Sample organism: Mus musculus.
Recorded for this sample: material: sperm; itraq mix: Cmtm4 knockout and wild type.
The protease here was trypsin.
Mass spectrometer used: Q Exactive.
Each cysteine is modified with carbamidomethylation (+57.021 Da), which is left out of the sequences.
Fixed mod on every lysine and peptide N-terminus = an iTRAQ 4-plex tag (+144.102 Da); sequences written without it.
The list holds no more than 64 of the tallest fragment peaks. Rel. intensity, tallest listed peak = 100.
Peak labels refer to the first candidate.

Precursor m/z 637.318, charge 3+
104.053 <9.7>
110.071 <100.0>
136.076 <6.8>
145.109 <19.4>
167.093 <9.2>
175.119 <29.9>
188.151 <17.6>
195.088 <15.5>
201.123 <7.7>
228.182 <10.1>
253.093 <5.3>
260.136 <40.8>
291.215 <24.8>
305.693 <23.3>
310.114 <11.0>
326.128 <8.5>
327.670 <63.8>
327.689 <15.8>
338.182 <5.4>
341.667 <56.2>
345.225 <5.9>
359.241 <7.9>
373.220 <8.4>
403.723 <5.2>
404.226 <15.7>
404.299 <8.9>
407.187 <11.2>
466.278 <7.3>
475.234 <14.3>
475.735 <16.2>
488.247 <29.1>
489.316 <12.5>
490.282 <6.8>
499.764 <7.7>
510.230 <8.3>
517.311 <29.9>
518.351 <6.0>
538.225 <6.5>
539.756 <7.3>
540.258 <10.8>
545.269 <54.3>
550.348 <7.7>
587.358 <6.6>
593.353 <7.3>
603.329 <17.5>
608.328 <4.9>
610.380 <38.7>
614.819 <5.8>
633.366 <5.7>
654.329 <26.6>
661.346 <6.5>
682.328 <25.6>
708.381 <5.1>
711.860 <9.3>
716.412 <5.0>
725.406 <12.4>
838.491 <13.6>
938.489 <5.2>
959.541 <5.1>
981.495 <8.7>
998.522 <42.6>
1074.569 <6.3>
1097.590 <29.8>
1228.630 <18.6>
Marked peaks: 110.071 immonium H, 341.667 b5 2+, 545.269 b4, 998.522 y6, 260.136 b1, 610.380 y3, 175.119 y1, 1097.590 y7, 488.247 b3, 654.329 a5, 682.328 b5, 305.693 y3 2+, 145.109 whole tag, 1228.630 y8, 195.088 internal GH, 838.491 y5, 725.406 y4, 407.187 b6 2+, 310.114 internal DGH, 104.053 immonium M, 711.860 y10 2+, 167.093 internal GH-CO, 981.495 y6-NH3, 326.128 internal GHM, 373.220 b2, 499.764 y6 2+, 593.353 y3-NH3, 136.076 immonium Y, 661.346 internal CLDK, 345.225 a2, 614.819 y8 2+, 338.182 y2, 708.381 y4-NH3
Proposed sequence: DIDGHMVCLDKYR
Probability correct: 99%
Modified residues: only the fixed ones
Formula: C76[13C]6H132N22[15N]2O24S2
Calculated mass: 1908.9430 Da
Explained intensity: 65%
Protein match: Phospholipid hydroperoxide glutathione peroxidase GPX4 (Gpx4, O70325)
Position in protein: 48-60
Protein's organism: Mus musculus
Measured neutral mass: 1908.932 Da
Stretches of unproven order: none